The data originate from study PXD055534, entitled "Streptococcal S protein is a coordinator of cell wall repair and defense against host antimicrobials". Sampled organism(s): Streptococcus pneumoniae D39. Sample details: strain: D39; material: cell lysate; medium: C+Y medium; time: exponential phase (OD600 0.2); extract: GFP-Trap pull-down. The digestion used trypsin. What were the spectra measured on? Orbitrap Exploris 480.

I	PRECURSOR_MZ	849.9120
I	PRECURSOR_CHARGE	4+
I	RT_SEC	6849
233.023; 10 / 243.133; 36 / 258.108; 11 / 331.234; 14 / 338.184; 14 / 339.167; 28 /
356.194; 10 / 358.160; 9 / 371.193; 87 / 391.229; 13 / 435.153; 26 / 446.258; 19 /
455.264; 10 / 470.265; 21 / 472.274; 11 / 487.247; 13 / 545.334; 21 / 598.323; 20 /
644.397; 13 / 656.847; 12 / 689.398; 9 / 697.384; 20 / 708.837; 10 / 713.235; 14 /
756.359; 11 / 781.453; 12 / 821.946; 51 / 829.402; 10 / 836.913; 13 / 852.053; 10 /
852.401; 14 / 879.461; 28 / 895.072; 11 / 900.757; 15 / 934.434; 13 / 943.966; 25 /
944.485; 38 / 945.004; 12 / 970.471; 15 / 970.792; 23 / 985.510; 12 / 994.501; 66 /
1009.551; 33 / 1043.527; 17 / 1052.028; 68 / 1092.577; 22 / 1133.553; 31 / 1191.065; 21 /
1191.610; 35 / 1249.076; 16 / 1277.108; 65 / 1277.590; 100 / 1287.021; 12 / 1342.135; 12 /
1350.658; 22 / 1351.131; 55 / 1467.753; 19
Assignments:
243.133  b2
258.108  EQ internal
331.234  y3
356.194  QVQ internal
371.193  b3
391.229  y7++
435.153  FGDD internal
446.258  y4
455.264  QVQV internal
470.265  b4
545.334  y5
598.323  b5
644.397  y6
697.384  b6
781.453  y7
821.946  y15++
879.461  y16++
900.757  y24+++
943.966  y17++
985.510  y18-H2O++
994.501  y18++
1043.527  y19-NH3++
1052.028  y19++
1133.553  y20++
1191.065  y21++
1277.108  y23++
1277.590  b11-NH3
1342.135  y24-NH3++
First choice: LEQVQVFGDDYDTEDGTGVRDYIHVVDLAK (99%)
PTMs: none | Calculated monoisotopic mass: 3395.6157 Da | Share of listed intensity explained: 62% | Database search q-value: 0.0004 | Measured neutral mass: 3395.619 Da